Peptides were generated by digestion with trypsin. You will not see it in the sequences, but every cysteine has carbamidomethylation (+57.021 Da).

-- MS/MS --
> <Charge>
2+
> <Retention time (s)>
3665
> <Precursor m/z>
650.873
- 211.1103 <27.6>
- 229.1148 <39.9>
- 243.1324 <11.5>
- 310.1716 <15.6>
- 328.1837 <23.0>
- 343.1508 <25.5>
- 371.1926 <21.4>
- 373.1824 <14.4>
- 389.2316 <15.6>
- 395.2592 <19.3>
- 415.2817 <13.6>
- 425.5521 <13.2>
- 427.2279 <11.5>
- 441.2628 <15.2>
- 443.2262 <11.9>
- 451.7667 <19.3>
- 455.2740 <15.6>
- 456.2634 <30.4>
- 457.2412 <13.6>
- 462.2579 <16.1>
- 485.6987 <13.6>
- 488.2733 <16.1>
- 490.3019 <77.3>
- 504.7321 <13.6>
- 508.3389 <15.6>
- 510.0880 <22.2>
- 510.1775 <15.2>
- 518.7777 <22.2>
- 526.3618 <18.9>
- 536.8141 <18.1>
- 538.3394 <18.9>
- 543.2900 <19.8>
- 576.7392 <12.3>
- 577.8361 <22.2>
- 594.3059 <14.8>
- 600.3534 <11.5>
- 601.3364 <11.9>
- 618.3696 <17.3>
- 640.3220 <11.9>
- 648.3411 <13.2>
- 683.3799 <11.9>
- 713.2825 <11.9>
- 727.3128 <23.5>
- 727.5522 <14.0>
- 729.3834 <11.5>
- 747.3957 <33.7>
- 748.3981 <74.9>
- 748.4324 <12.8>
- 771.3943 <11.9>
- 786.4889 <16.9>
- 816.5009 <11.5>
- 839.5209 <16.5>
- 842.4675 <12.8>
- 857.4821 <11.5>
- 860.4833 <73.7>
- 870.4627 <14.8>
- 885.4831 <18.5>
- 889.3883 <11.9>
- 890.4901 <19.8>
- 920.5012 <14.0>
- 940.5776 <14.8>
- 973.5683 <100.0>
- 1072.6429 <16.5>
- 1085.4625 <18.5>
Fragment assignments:
y4: 490.3019
y5 +Q: 618.3696
y6 +E: 747.3957
y7 +L: 860.4833
y8 +L: 973.5683
y9 +V: 1072.6429
y9 2+: 536.8141
b2 +EV: 229.1148
b3 +V: 328.1837
b4 +L: 441.2628
b6 +LE: 683.3799
y5-NH3: 601.3364
y6-H2O: 729.3834
y7-H2O: 842.4675
y10-NH3 2+: 577.8361
b2-H2O: 211.1103
b3-H2O: 310.1716
b8-H2O: 890.4901
int LE: 243.1324
int LEQ: 371.1926
int QPF: 373.1824
Candidate: EVVLLEQPFVK, 99%
Formula: C62H101N13O17; Calculated mass: 1299.7438 Da; Explained intensity: 44%; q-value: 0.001; Precursor neutral mass: 1299.731 Da; Residues the ladder does not order: E1-V2, P8-K11